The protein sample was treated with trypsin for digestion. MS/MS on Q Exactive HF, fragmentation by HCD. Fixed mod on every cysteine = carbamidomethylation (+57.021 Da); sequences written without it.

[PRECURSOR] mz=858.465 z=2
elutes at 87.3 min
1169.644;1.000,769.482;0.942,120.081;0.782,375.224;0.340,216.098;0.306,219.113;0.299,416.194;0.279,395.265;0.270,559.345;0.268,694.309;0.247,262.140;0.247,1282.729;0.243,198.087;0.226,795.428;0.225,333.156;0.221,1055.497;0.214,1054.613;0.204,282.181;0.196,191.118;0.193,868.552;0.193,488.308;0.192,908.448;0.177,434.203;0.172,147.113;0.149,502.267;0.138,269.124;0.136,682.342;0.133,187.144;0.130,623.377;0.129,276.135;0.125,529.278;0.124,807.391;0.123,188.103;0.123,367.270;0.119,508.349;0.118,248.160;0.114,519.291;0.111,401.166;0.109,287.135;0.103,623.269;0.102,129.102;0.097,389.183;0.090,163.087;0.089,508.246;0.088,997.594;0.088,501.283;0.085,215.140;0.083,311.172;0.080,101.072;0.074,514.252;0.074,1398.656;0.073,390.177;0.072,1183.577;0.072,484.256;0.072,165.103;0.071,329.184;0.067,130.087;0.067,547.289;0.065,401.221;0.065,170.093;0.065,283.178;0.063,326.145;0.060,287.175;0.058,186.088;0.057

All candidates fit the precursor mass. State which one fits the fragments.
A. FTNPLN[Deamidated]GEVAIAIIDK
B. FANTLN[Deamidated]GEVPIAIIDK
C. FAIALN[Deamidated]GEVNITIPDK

B: FANTLN[Deamidated]GEVPIAIIDK. Matched b and y ions stand at 5 for A, 15 for B and 3 for C.

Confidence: firm
Fragment ions:
mz,ion
1169.64,y11
769.48,y7
120.08,immonium F
375.22,y3
216.10,internal NT
219.11,b2
416.19,b4-H2O
395.27,internal PIAI
559.35,y5
262.14,y2
1282.73,y12
198.09,internal NT-H2O
333.16,b3
1054.61,y10
282.18,internal PIA
191.12,a2
868.55,y8
488.31,y4
434.20,b4
147.11,y1
269.12,internal ANT-H2O
187.14,internal TL-CO
623.38,internal PIAIID
529.28,b5-H2O
188.10,internal NT-CO
508.35,internal PIAII
519.29,a5
401.17,internal N[Deamidated]GEV
287.14,internal ANT
129.10,y1-H2O
997.59,y9
215.14,internal TL
311.17,internal NTL-H2O
329.18,internal NTL
130.09,y1-NH3
547.29,b5
186.09,internal AN